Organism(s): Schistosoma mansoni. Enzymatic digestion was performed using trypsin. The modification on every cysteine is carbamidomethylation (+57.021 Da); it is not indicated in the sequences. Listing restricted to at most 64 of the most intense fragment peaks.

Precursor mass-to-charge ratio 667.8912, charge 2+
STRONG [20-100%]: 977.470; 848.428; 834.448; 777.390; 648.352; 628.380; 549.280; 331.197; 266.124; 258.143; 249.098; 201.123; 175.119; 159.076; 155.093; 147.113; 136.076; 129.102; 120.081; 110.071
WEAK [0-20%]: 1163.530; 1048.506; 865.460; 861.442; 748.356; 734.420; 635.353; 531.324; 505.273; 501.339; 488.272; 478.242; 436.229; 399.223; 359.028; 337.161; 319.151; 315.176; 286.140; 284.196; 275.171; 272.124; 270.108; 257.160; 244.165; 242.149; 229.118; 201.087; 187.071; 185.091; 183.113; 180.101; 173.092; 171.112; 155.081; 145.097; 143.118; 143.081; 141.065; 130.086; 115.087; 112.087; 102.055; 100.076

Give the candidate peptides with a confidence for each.
HQAVIVADLLQK (almost certain)

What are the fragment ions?
147.113 [y1] | 275.171 [y2] | 501.339 [y4] | 266.124 [b2] | 337.161 [b3] | 436.229 [b4] | 834.448 [b8] | 129.102 [y1-H2O] | 130.086 [y1-NH3] | 257.160 [y2-H2O] | 258.143 [y2-NH3] | 249.098 [b2-NH3] | 319.151 [b3-H2O] | 284.196 [internal AVI] | 286.140 [internal VAD] | 399.223 [internal IVAD] | 110.071 [H immonium]

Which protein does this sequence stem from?
ANK_REP_REGION domain-containing protein (A0A3Q0KJ74), residues 105 to 116.

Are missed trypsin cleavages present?
It has none.

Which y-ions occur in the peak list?
y1, y2 and y4.

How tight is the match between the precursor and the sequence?
The theoretical value, m/z 667.8932, yields a relative error of -2.9 ppm.